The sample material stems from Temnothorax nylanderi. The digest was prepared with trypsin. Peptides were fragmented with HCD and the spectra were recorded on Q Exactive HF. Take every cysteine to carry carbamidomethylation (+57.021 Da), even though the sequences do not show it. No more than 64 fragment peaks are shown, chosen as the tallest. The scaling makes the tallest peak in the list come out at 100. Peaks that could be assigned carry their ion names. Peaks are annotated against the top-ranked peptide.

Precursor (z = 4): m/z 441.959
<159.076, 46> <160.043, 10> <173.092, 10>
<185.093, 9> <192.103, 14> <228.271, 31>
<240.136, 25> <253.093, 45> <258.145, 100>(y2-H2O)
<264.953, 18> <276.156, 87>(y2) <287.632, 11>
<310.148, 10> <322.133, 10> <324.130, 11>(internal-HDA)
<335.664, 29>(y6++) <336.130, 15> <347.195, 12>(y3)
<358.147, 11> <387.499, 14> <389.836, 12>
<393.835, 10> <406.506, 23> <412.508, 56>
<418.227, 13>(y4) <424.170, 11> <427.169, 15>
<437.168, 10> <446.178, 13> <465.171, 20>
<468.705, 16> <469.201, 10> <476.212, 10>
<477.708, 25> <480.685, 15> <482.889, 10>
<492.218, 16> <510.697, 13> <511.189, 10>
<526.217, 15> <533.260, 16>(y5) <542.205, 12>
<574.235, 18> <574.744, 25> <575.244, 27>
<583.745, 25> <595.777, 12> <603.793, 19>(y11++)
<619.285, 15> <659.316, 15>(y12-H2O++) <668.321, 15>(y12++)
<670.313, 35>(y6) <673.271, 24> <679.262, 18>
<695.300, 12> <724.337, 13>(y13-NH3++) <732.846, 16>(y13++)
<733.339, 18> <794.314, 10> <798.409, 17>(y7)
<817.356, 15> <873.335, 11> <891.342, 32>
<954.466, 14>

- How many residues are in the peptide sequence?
  Length: 17 residues.

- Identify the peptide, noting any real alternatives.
  * AASAEEHDGVKHDAAEK, 0.99

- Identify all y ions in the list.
  y2, y3, y4, y5, y6, y7, y11, y12 and y13.